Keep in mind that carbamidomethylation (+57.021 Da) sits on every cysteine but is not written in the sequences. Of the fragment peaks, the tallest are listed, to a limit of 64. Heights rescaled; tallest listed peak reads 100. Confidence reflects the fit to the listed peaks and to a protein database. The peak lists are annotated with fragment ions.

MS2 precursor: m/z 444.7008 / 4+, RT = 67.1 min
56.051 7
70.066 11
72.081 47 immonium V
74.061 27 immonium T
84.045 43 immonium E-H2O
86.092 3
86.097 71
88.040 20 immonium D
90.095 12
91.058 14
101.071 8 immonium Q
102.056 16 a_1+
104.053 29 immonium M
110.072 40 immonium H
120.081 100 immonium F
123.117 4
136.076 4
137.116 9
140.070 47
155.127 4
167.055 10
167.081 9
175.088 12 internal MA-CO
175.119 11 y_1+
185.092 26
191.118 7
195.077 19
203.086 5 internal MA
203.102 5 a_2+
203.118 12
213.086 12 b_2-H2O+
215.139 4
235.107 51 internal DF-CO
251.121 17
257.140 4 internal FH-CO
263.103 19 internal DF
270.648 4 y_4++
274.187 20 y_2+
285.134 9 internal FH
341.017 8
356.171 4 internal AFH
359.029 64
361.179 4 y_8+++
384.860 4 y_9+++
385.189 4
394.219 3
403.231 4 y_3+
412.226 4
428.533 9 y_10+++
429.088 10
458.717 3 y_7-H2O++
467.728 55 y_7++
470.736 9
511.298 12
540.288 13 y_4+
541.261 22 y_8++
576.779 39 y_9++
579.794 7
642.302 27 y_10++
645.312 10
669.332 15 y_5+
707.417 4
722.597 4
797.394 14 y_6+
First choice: ETDFMAFHQEHEVR (99%)
PTMs: none; Formula: C77H110N22O25S; Monoisotopic mass: 1774.7733 Da; Share of listed intensity explained: 62%; Cleavages seen: 10 of 13; Measured neutral mass: 1774.774 Da; Residues whose order the peaks leave open: E1-F4

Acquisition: The sample was taken from Homo sapiens. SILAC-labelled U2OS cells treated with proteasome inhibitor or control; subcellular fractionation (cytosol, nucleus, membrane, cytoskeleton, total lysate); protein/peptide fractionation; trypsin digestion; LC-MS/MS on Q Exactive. The sample: strain: U2OS; material: cells; method: SILAC labelling, Q Exactive. Digestion protease: trypsin. MS/MS fragmentation: HCD.